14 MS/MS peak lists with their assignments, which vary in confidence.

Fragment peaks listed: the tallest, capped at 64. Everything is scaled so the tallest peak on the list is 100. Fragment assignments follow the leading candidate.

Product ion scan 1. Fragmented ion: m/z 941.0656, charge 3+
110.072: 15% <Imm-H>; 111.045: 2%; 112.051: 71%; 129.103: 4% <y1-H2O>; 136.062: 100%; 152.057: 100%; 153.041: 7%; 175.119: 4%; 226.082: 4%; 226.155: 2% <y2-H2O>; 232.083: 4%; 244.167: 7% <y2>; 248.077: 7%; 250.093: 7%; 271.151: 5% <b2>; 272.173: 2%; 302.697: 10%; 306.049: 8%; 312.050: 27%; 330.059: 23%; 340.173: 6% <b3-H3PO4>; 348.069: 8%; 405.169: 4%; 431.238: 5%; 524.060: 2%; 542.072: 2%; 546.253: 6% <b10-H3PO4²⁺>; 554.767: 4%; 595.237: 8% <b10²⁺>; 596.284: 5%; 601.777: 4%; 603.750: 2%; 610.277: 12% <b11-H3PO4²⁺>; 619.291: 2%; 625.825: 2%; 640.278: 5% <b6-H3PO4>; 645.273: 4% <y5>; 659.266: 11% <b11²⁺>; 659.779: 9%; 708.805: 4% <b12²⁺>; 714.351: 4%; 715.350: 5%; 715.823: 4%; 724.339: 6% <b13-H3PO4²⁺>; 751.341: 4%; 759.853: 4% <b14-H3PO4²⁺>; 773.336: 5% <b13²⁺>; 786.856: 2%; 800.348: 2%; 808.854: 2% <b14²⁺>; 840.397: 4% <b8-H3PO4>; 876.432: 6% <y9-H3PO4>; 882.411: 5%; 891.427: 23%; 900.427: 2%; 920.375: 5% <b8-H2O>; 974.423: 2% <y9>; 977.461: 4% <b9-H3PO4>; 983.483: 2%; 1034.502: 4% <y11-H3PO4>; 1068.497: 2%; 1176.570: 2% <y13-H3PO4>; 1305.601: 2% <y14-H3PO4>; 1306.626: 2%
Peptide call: RNS(+79.97)QGDVTHNQVEAASAGQSGPHS(+79.97)PK selected as M+2 (95%)
Matched intensity: 22%; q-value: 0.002; Protein match: Nuc-1 negative regulatory protein preg (preg, Q06712); Location: 229-254

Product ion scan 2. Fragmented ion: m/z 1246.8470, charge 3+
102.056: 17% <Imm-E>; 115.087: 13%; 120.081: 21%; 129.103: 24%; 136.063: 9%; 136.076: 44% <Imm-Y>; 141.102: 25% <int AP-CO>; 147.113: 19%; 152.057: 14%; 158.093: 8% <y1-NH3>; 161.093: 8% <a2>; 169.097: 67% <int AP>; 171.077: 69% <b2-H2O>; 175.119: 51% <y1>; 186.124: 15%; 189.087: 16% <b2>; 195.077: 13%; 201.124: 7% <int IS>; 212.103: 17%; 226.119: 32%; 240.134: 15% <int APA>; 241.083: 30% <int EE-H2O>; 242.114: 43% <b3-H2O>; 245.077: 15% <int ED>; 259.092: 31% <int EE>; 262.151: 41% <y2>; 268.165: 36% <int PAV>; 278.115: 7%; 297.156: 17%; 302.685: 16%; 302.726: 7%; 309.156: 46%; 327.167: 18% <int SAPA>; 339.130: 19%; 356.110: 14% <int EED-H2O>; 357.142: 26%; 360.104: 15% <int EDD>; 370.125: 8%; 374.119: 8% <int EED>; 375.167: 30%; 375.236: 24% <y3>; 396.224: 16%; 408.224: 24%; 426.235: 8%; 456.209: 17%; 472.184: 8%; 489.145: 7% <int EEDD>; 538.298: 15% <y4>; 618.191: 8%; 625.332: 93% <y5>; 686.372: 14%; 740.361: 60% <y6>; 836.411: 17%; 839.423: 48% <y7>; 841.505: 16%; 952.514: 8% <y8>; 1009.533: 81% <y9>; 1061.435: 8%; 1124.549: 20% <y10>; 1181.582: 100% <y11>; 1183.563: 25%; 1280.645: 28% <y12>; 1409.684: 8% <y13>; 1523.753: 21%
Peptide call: TSAPAVVDDHES(+79.97)EYEEDDEEEVGDGLVDSYISR selected as M+2 (45%); else TS(+79.97)APAVVDDHESEYEEDDEEEVGDGLVDSYISR selected as M+2 (35%); else T(+79.97)SAPAVVDDHESEYEEDDEEEVGDGLVDSYISR selected as M+2 (5%)
The fragments leave the site open.
Protein match: Nuclear elongation and deformation protein 1 (NCU03137, Q7SDV3); Location: 642-674

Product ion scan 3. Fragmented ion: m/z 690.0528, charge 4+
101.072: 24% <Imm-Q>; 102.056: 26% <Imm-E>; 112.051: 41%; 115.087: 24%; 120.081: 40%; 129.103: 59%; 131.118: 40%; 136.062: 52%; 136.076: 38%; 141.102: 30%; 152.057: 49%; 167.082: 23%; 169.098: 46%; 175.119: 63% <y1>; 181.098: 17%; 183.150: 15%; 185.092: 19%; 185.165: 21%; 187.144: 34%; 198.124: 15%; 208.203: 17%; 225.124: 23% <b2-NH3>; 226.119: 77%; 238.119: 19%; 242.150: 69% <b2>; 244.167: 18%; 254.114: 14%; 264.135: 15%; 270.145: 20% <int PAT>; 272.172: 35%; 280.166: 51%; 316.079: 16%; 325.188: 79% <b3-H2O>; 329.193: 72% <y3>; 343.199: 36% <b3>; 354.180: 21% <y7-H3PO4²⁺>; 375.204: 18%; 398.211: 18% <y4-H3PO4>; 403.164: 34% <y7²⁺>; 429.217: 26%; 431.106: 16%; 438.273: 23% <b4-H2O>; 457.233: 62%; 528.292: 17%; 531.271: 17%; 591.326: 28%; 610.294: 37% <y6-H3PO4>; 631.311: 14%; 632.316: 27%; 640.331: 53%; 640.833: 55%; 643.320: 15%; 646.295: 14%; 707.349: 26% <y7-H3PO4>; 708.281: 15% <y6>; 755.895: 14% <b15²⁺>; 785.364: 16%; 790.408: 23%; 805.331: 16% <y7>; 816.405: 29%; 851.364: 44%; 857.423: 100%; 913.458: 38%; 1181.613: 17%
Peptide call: LQTIPATEEASKPSGMET(+79.97)PPDS(+79.97)PGR selected as M+1 (85%); else another sequence or form (15%)
Matched intensity: 30%; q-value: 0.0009; Protein match: ubiquitinyl hydrolase 1 (NCU00480, Q7RWU7); Location: 285-309

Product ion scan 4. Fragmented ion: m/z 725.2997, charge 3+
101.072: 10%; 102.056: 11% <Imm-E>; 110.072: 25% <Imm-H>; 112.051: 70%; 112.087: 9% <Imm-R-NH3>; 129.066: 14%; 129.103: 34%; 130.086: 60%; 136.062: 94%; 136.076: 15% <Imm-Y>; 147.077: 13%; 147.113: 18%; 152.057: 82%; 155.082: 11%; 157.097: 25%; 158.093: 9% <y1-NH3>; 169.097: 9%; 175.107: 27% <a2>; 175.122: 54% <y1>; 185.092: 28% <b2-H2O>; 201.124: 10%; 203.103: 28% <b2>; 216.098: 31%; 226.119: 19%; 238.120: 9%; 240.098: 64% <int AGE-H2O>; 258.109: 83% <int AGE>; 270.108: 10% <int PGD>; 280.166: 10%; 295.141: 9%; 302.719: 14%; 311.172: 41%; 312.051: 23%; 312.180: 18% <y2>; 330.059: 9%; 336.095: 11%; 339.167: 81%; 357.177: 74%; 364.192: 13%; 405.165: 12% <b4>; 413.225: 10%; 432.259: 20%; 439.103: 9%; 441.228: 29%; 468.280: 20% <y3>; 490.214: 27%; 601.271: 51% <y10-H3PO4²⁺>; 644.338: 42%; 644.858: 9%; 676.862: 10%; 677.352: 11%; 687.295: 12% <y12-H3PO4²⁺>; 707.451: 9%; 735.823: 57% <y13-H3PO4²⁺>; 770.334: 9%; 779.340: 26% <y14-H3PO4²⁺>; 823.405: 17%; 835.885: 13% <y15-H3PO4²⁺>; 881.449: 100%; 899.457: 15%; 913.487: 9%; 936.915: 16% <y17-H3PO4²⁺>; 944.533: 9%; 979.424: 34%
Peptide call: TTSDLSPGDYS(+79.97)AGEEDRHR selected as M+1 (95%)
Matched intensity: 34%; Protein match: Uncharacterized protein (NCU11236, A7UW48); Location: 217-235

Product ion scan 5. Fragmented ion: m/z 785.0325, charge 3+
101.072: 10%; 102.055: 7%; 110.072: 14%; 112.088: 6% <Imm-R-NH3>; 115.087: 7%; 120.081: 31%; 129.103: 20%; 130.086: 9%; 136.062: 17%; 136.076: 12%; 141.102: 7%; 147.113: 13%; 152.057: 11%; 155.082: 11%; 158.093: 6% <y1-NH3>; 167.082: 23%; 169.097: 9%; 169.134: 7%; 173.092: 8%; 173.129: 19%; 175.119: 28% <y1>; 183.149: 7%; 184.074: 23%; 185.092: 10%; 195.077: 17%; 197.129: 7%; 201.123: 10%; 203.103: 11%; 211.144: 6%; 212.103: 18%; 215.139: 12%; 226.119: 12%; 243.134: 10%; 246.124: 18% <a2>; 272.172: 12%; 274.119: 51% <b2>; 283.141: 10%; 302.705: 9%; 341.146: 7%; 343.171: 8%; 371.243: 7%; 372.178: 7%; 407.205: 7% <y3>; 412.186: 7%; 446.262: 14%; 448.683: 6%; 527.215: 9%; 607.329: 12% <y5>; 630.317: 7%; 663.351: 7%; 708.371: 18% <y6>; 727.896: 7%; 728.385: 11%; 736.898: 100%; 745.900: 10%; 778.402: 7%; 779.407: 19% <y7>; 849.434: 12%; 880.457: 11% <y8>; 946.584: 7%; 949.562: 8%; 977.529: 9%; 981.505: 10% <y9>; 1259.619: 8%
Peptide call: SWIPS(+79.97)PPPDAATATTATSIMTR selected as M+1 (65%); else SWIPSPPPDAAT(+79.97)ATTATSIMTR selected as M+1 (25%)
The fragments leave the site open.
Protein match: HMG box domain-containing protein (NCU00833, Q7SEA1); Location: 1853-1874

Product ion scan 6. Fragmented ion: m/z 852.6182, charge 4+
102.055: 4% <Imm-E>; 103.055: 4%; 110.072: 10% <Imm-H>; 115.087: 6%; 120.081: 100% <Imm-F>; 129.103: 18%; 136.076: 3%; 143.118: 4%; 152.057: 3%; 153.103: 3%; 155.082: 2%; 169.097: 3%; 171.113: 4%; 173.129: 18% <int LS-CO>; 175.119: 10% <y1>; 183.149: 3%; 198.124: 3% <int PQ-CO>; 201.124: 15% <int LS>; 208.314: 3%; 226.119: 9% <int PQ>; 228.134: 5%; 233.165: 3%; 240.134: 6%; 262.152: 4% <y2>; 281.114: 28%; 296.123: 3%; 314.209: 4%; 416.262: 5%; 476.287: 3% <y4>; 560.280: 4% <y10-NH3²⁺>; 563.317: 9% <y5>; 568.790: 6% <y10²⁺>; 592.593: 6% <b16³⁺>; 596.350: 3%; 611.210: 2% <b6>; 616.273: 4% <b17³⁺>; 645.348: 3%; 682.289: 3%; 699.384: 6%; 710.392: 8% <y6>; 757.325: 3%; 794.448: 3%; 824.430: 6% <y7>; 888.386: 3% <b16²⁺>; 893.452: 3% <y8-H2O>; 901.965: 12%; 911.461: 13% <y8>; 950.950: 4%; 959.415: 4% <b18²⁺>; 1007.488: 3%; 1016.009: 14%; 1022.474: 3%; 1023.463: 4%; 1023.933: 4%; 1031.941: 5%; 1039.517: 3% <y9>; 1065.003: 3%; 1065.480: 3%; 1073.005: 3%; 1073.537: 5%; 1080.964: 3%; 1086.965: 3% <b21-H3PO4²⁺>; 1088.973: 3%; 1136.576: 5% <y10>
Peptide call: GDEGHDDAEIDRLTHNAAGS(+79.97)EPQSNFSTLSR selected as M+1 (85%); else another sequence or form (15%)
Matched intensity: 56%; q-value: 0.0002; Protein match: GYF domain-containing protein (NCU09657, Q7S266); Location: 482-512

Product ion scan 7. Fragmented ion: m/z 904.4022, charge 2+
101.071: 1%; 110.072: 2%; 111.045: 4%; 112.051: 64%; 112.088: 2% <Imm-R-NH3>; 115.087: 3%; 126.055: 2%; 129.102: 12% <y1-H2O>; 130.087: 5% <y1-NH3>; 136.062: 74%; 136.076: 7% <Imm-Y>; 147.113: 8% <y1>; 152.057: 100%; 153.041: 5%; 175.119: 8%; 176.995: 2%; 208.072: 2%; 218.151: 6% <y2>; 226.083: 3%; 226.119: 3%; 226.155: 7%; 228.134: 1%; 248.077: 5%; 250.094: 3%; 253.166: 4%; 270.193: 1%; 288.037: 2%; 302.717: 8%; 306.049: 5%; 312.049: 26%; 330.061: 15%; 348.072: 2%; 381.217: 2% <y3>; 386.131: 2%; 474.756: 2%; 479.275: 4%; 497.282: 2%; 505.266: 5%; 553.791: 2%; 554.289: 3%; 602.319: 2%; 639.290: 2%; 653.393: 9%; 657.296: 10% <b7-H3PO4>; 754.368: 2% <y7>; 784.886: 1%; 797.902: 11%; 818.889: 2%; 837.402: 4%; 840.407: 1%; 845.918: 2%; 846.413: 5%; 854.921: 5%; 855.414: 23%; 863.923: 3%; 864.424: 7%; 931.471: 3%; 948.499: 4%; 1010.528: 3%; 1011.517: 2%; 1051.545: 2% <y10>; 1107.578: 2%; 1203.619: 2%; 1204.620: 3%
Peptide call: ASGERSS(+79.97)PTVTTGNYAK selected as M+2 (50%); else ASGERS(+79.97)SPTVTTGNYAK selected as M+2 (25%); else AS(+79.97)GERSSPTVTTGNYAK selected as M+2 (5%); else another sequence or form (20%)
The fragments leave the site open.

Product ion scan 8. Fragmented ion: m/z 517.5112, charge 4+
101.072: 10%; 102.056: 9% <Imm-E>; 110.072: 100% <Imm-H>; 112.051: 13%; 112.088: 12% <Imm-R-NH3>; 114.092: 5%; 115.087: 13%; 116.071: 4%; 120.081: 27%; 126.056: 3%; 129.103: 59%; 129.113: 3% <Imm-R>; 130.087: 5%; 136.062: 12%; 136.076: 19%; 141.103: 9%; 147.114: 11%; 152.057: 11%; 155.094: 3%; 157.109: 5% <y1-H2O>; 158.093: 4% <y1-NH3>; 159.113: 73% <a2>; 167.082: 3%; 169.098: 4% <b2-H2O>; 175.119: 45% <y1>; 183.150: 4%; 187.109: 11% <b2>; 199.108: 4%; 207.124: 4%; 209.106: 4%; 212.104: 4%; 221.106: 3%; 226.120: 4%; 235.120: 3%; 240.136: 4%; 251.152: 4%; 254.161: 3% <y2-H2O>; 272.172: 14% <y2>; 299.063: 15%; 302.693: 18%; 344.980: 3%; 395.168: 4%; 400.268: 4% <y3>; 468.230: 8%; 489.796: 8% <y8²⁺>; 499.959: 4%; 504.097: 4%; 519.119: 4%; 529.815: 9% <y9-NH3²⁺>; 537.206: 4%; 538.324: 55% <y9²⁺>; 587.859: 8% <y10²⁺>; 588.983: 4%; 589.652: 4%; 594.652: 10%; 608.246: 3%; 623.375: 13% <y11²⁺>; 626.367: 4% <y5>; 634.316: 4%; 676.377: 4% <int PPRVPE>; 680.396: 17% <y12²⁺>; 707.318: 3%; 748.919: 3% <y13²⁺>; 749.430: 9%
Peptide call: SVS(+79.97)SEHNAVPPRVPEKPR selected as M+1 (40%); else SVSS(+79.97)EHNAVPPRVPEKPR selected as M+1 (30%); else S(+79.97)VSSEHNAVPPRVPEKPR selected as M+1 (30%)
The fragments leave the site open.
Protein match: Uncharacterized protein (NCU09003, Q7S2W7); Location: 46-63

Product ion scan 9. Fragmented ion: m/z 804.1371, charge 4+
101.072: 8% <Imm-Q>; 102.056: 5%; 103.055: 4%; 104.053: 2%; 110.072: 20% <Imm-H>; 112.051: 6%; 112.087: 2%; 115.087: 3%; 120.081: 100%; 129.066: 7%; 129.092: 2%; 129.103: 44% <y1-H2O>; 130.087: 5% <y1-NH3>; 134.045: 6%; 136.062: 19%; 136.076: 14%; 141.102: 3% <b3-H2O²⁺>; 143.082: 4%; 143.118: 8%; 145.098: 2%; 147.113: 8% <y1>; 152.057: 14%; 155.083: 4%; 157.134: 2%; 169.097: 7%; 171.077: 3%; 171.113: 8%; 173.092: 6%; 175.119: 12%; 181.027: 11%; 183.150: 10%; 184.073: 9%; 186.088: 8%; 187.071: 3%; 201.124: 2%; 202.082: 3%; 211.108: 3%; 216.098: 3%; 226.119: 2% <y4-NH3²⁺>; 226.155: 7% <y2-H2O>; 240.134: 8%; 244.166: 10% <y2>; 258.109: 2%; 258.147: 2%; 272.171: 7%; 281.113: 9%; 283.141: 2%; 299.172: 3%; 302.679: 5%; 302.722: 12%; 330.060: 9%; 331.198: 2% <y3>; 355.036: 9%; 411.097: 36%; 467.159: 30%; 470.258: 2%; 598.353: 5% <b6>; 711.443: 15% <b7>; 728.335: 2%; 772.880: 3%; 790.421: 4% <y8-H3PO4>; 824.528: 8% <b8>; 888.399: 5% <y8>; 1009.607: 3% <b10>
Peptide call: KLGLDAILGQSSTAVSNTDGKTS(+79.97)PVGS(+79.97)HSPK selected as M+1 (30%); else KLGLDAILGQSSTAVSNTDGKTS(+79.97)PVGSHS(+79.97)PK selected as M+1 (10%); else KLGLDAILGQSSTAVS(+79.97)NTDGKTSPVGS(+79.97)HSPK selected as M+1 (10%); else KLGLDAILGQS(+79.97)STAVSNTDGKTSPVGS(+79.97)HSPK selected as M+1 (5%); else another sequence or form (45%)
The fragments leave the site open.

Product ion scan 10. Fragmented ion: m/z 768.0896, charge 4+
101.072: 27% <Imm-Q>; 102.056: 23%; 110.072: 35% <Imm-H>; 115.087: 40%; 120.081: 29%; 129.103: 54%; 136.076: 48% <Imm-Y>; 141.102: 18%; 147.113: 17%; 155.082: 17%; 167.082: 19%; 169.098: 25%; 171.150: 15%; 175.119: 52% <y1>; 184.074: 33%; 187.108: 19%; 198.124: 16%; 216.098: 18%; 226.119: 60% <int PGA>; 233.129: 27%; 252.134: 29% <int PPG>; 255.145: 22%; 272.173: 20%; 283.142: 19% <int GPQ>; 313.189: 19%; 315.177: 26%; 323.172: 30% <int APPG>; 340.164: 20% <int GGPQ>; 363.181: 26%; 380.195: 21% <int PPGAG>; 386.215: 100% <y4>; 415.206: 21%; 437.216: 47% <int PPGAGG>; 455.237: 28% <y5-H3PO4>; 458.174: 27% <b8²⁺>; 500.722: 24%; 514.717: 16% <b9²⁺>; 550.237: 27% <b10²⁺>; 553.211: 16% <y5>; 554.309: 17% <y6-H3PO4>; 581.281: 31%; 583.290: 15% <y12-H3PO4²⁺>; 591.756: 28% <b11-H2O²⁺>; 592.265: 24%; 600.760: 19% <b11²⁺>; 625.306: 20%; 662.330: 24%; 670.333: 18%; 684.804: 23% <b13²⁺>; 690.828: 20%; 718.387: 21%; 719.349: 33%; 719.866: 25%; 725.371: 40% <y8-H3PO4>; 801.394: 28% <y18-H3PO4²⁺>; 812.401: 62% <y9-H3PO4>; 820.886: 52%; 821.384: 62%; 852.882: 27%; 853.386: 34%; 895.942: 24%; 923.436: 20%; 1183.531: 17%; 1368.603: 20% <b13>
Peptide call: M(+15.99)SADHYHGIATPAPPGAGGPQQSGNVS(+79.97)PGGR selected as M+2 (85%); else another sequence or form (15%)
Matched intensity: 47%; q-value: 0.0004; Protein match: SH3 domain-containing protein (NCU10905, A7UWG5); Location: 711-741

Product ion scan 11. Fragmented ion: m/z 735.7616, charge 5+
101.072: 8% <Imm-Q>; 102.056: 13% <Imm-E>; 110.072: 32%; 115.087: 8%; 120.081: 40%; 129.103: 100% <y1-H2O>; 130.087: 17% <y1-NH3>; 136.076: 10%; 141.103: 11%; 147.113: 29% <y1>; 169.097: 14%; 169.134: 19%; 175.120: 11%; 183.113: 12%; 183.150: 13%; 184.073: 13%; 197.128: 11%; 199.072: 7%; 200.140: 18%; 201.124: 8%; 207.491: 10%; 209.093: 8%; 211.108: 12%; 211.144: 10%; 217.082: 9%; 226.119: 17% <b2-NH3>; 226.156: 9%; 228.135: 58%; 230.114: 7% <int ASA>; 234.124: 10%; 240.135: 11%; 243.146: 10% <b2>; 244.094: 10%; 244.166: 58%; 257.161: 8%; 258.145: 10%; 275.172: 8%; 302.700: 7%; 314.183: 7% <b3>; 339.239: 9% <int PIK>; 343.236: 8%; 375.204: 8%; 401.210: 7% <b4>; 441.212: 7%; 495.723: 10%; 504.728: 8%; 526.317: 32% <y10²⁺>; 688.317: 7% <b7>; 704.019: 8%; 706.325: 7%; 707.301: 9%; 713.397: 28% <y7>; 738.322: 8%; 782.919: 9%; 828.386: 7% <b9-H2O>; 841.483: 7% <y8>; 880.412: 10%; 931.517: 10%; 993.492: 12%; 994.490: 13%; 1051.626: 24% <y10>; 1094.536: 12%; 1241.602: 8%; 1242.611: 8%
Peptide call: NKASATDSANESESAAAKPQEAST(+79.97)PVPIKPQAVNGK selected as M+1 (20%); else NKASATDS(+79.97)ANESESAAAKPQEASTPVPIKPQAVNGK selected as M+1 (10%); else NKASATDSANESESAAAKPQEAS(+79.97)TPVPIKPQAVNGK selected as M+1 (10%); else NKASATDSANES(+79.97)ESAAAKPQEASTPVPIKPQAVNGK selected as M+1 (5%); else another sequence or form (55%)
The fragments leave the site open.

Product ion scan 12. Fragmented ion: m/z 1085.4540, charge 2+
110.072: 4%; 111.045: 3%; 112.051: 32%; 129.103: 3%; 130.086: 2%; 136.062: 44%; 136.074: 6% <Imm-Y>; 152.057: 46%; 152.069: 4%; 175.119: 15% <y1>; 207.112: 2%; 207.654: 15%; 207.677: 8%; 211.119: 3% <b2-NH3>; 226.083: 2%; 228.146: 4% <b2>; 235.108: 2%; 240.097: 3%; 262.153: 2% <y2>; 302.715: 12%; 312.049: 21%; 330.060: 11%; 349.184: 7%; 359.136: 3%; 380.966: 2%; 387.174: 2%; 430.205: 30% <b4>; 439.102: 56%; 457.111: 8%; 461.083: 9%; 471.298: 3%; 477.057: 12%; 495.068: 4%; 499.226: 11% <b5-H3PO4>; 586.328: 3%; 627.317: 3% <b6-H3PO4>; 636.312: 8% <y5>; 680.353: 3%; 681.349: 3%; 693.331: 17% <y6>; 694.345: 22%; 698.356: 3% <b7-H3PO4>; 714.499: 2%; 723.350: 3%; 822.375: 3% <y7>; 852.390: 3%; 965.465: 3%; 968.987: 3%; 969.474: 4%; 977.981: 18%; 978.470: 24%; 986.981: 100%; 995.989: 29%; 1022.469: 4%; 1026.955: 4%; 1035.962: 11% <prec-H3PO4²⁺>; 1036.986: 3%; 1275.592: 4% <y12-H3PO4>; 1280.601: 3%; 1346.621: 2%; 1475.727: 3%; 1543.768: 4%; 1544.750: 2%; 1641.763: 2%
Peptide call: ARSDS(+79.97)KAS(+79.97)AIAEEGPNYSR selected as M+1 (95%)
Matched intensity: 17%; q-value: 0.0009; Protein match: AB hydrolase-1 domain-containing protein (NCU11287, A7UWH6); Location: 56-74

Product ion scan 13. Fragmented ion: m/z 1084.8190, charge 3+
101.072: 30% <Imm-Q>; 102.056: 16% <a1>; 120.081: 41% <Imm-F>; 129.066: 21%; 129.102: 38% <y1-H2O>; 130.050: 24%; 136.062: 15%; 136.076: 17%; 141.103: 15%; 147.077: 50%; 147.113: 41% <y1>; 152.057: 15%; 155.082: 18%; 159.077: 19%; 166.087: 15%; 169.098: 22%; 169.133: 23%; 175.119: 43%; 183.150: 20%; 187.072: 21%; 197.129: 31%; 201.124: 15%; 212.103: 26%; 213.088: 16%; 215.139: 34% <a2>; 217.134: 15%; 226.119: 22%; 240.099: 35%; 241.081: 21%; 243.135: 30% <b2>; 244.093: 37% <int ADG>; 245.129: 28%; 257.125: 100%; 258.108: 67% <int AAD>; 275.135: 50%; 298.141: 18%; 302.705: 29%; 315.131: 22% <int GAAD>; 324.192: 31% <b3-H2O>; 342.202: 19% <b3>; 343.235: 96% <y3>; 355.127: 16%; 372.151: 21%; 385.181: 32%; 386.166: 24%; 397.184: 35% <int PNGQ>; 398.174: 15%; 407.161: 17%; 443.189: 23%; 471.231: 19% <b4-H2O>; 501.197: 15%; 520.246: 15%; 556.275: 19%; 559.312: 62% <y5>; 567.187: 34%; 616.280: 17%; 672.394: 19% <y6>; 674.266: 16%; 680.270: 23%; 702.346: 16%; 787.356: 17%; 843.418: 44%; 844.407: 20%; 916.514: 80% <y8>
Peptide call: EIVM(+15.99)PNGQPLAGNGAADGDS(+79.97)DTEPFISEPVK selected as M+1 (20%); else EIVM(+15.99)PNGQPLAGNGAADGDSDT(+79.97)EPFISEPVK selected as M+1 (15%); else EIVM(+15.99)PN(+0.98)GQPLAGNGAADGDS(+79.97)DTEPFISEPVK (10%); else EIVM(+15.99)PNGQPLAGN(+0.98)GAADGDS(+79.97)DTEPFISEPVK (10%); else another sequence or form (45%)

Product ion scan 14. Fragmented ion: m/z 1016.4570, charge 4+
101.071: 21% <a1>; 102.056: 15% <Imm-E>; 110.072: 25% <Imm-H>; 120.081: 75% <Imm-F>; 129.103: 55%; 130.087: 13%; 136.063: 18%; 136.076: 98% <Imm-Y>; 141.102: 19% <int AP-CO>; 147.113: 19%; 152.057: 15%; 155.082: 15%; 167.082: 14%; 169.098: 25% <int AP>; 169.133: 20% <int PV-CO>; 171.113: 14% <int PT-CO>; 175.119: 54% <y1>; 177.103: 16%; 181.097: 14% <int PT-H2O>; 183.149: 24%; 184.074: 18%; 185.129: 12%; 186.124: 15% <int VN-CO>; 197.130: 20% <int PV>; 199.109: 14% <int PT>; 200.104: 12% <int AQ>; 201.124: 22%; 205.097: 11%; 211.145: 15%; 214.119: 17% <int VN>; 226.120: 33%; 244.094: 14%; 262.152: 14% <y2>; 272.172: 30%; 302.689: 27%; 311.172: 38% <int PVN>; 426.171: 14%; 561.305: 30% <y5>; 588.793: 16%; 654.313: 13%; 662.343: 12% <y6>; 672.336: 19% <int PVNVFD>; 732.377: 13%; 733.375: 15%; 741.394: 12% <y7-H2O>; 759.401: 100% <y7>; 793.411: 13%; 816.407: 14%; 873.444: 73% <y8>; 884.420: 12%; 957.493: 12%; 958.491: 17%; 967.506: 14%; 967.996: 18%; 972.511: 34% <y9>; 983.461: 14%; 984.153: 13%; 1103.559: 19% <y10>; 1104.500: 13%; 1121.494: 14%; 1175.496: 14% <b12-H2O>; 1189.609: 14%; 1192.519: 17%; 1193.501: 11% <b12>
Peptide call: QHDNN(+0.98)GNAAAQAPT(+79.97)PPSATEAPVNVFDYMVNPTPTTSR selected as M+1 (25%); else QHDNNGNAAAQAPTPPSATEAPVNVFDY(+79.97)MVNPTPTTSR selected as M+2 (10%); else QHDN(+0.98)NGNAAAQAPT(+79.97)PPSATEAPVNVFDYMVNPTPTTSR selected as M+1 (5%); else QHDNNGN(+0.98)AAAQAPT(+79.97)PPSATEAPVNVFDYMVNPTPTTSR selected as M+1 (5%); else another sequence or form (55%)

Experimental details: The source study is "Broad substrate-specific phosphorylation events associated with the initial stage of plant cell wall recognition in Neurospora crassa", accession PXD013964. The sample derives from Neurospora crassa. The study asks how Neurospora crassa changes protein phosphorylation in the first minutes after sensing plant cell wall-related sugars. Sucrose-grown wild-type mycelium was starved briefly, then shifted for 2 min to D-galacturonic acid plus L-rhamnose, D-glucose, D-xylose, cellobiose or glucomannodextrins, or kept for 1 h without carbon, with 4 biological replicates. Global proteome and IMAC-enriched phosphoproteome were measured label-free. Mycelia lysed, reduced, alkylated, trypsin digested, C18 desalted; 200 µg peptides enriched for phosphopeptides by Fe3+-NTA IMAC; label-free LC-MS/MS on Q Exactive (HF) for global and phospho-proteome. Digestion was done with trypsin.